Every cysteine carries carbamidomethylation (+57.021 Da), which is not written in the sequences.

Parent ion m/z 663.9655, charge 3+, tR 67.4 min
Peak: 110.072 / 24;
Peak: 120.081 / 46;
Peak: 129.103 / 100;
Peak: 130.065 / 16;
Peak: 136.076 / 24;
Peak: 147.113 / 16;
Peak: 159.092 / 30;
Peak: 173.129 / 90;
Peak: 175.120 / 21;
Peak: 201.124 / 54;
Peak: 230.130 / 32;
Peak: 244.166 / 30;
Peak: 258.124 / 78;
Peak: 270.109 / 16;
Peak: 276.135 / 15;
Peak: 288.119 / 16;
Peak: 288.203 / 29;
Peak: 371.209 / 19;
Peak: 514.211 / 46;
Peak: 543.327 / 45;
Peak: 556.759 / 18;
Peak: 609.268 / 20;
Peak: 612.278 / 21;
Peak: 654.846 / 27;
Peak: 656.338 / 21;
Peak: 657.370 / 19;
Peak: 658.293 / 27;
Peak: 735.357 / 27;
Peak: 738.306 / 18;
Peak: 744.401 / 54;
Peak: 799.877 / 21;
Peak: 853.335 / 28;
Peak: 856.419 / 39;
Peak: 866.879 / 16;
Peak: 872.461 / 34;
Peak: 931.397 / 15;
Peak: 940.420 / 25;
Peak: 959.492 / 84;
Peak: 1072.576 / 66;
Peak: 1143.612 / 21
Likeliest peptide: KEDIFKDNFDEMDTSR
P(correct): 0.90
Modifications: none; Elemental formula: C84H128N22O32S; Calculated mass: 1988.8786 Da; Error: -2.0 ppm; Matched intensity: 18%; Bonds covered: 6 of 15; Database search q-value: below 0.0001; Organism: Mus musculus; Residues the ladder does not order: D3-F9, M12-S15
Assigned peaks:
Peak: 110.072 / 24 <n/a>;
Peak: 120.081 / 46 <immonium F>;
Peak: 129.103 / 100 <n/a>;
Peak: 130.065 / 16 <n/a>;
Peak: 136.076 / 24 <n/a>;
Peak: 147.113 / 16 <n/a>;
Peak: 159.092 / 30 <n/a>;
Peak: 173.129 / 90 <n/a>;
Peak: 175.120 / 21 <y1>;
Peak: 201.124 / 54 <n/a>;
Peak: 230.130 / 32 <n/a>;
Peak: 244.166 / 30 <n/a>;
Peak: 258.124 / 78 <n/a>;
Peak: 270.109 / 16 <n/a>;
Peak: 276.135 / 15 <n/a>;
Peak: 288.119 / 16 <n/a>;
Peak: 288.203 / 29 <n/a>;
Peak: 371.209 / 19 <n/a>;
Peak: 514.211 / 46 <n/a>;
Peak: 543.327 / 45 <n/a>;
Peak: 556.759 / 18 <n/a>;
Peak: 609.268 / 20 <y5>;
Peak: 612.278 / 21 <n/a>;
Peak: 654.846 / 27 <n/a>;
Peak: 656.338 / 21 <n/a>;
Peak: 657.370 / 19 <n/a>;
Peak: 658.293 / 27 <precursor-17^3>;
Peak: 735.357 / 27 <n/a>;
Peak: 738.306 / 18 <y6>;
Peak: 744.401 / 54 <b6-17>;
Peak: 799.877 / 21 <n/a>;
Peak: 853.335 / 28 <y7>;
Peak: 856.419 / 39 <n/a>;
Peak: 866.879 / 16 <y14^2>;
Peak: 872.461 / 34 <n/a>;
Peak: 931.397 / 15 <y15^2>;
Peak: 940.420 / 25 <n/a>;
Peak: 959.492 / 84 <n/a>;
Peak: 1072.576 / 66 <n/a>;
Peak: 1143.612 / 21 <n/a>

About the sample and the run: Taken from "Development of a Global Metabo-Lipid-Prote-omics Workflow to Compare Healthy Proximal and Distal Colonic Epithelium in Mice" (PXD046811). Taxonomy: Mus musculus. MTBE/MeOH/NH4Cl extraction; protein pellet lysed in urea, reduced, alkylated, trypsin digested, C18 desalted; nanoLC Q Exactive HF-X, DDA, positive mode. Sample details: genotype: wild type; health: healthy. Digest: trypsin. Mass spectrometer: Q Exactive HF-X. Fragmentation method: HCD.